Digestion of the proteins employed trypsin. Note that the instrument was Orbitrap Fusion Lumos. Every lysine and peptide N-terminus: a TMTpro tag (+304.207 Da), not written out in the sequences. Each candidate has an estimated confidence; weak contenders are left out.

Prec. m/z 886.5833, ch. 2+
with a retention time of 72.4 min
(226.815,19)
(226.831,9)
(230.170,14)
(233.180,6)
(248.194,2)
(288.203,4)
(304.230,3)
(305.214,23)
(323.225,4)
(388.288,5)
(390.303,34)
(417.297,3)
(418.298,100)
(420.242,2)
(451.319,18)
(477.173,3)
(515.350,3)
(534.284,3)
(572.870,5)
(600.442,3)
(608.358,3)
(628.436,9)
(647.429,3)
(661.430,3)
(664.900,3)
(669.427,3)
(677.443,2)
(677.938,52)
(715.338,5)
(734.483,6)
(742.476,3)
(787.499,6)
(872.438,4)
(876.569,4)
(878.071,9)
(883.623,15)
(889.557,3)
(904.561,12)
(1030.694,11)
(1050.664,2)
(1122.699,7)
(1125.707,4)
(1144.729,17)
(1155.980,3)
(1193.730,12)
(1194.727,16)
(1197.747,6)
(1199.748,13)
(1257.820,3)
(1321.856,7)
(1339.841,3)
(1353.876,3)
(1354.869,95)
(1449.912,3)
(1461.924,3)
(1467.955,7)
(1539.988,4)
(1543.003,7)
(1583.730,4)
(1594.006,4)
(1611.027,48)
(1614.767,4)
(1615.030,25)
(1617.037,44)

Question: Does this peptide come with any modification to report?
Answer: Negative.

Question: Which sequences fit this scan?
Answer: LPLNFKK, 99%

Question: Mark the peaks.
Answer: {"y1+": 451.319, "y2+": 883.623, "y3+": 1030.694, "y4+": 1144.729, "y4++": 572.870, "y5+": 1257.820, "y6+": 1354.869, "y6++": 677.938, "b1+": 418.298, "b2+": 515.350, "b3+": 628.436, "b4+": 742.476, "b6+": 1321.856, "b6++": 661.430, "y6-NH3++": 669.427, "a1+": 390.303, "a3+": 600.442, "parent-NH3++": 878.071, "int. PLNFK": 904.561, "intact tag": 305.214}

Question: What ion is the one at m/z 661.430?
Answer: At m/z 661.430 the ion is b6++, which denotes the first 6 residues (LPLNFK), charge 2+.

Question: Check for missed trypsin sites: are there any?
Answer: The enzyme failed to cut after K6, giving a count of 1.

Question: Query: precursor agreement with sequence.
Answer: That is an error of -1.2 ppm, since the calculated m/z is 886.5844.